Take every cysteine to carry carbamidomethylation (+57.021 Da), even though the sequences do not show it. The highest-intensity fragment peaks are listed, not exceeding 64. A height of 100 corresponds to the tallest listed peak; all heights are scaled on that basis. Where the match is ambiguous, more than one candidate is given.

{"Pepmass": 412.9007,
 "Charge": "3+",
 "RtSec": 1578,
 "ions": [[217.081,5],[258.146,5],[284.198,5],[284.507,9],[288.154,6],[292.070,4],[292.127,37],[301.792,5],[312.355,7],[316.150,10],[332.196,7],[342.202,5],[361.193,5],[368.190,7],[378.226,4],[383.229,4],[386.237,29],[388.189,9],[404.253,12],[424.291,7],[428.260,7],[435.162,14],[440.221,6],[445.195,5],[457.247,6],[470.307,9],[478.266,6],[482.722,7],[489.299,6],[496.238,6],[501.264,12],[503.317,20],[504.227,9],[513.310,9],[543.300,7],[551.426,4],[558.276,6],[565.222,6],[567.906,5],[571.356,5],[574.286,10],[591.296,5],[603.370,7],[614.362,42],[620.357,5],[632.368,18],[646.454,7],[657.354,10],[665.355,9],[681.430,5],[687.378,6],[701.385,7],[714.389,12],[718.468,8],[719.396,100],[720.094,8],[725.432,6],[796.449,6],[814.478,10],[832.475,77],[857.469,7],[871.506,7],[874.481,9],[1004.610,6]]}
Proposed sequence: YAGIISEVEKK
Estimated confidence: 0.99
Modifications: none | Chemical formula: C56H93N13O18 | Error: +3.3 ppm | Share of listed intensity explained: 53% | Bond coverage: 6 of 10 | Stretches of unproven order: Y1-G3, E9-K11
Explained peaks:
m/z 217.08: internal SE
m/z 258.15: internal EK
m/z 284.20: internal GII
m/z 292.13: b3+
m/z 316.15: internal SEV
m/z 386.24: y3-H2O+
m/z 404.25: y3+
m/z 445.20: internal SEVE
m/z 503.32: y4+
m/z 614.36: y5-H2O+
m/z 632.37: y5+
m/z 701.39: y6-H2O+
m/z 719.40: y6+
m/z 814.48: y7-H2O+
m/z 832.48: y7+

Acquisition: In terms of species, the sample is from Flavobacterium johnsoniae. The protease used was trypsin. The data come from timsTOF Pro.